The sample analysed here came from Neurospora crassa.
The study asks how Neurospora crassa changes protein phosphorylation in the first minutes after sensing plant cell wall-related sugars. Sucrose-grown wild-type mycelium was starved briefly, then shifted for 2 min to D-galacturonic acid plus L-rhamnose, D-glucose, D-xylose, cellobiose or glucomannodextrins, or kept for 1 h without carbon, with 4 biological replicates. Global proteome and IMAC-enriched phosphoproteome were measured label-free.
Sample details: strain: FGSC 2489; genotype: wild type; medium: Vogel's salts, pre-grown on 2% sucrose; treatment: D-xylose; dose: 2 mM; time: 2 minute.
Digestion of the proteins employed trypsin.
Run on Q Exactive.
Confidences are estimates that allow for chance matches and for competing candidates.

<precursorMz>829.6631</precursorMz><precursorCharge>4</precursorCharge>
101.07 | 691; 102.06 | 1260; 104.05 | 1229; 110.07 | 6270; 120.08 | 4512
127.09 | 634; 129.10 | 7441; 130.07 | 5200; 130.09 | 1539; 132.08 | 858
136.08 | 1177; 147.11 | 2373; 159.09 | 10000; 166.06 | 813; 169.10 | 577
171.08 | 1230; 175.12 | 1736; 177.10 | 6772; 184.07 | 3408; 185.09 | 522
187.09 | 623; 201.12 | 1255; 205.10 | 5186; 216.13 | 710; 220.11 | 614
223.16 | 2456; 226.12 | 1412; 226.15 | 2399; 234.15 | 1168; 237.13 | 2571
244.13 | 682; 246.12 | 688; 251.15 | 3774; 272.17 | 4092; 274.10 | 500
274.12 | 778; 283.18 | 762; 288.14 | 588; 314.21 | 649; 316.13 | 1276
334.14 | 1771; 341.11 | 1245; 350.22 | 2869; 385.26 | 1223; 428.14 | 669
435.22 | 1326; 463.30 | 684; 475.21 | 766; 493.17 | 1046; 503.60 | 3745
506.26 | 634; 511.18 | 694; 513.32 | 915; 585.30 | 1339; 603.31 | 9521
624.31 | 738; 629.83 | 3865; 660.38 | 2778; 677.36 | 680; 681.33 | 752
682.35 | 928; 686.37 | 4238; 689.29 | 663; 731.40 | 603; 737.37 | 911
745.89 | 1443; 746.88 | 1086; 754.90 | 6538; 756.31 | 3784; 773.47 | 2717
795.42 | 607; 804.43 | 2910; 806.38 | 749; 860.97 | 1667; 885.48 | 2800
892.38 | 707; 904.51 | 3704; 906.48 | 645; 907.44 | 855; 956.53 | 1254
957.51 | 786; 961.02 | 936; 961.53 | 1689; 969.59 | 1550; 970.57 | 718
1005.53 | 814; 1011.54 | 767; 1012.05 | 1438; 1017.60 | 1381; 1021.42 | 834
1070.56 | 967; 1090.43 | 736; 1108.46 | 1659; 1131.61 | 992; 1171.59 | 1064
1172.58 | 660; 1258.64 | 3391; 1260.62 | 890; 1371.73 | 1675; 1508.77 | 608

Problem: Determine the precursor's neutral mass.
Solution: 3314.623 Da, found by subtracting 1.00728 from the m/z and multiplying the difference by 4.

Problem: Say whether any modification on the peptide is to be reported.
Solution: No modifications to list.

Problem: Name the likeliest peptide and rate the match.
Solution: {"GFEWDKEESWTSLLVHLSTNAGPKPAGGSSK": "near certain, 99%"}

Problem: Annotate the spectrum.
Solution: 102.06 is imm E, 110.07 is imm H, 120.08 is imm F, 129.10 is y1-H2O, 130.09 is y1-NH3, 147.11 is y1, 159.09 is imm W, 169.10 is internal-PA, 177.10 is a2, 187.09 is b2-H2O, 201.12 is internal-SL, 205.10 is b2, 216.13 is y2-H2O, 223.16 is internal-HL-CO, 226.12 is internal-AGP, 226.15 is internal-PK, 234.15 is y2, 237.13 is internal-VH, 244.13 is internal-DK, 246.12 is internal-SW-CO, 251.15 is internal-HL, 274.12 is internal-SW, 283.18 is internal-GPK, 288.14 is internal-WT, 314.21 is internal-SLL, 316.13 is b3-H2O, 334.14 is b3, 350.22 is internal-LVH, 435.22 is y5, 463.30 is internal-LLVH, 503.60 is y16³⁺, 506.26 is y6, 585.30 is y7-H2O, 603.31 is y7, 629.83 is y14²⁺, 677.36 is y15-H2O²⁺, 686.37 is y15²⁺, 689.29 is b11-H2O²⁺, 731.40 is y8, 745.89 is y16-H2O²⁺, 754.90 is y16²⁺, 795.42 is y17-H2O²⁺, 804.43 is y17²⁺, 860.97 is y18²⁺, 885.48 is y10, 892.38 is b7, 956.53 is y11, 961.02 is y20²⁺, 1011.54 is y21²⁺, 1012.05 is y21²⁺ isotope, 1021.42 is b8, 1070.56 is y12, 1090.43 is b9-H2O, 1108.46 is b9, 1171.59 is y13, 1258.64 is y14, 1371.73 is y15, 1508.77 is y16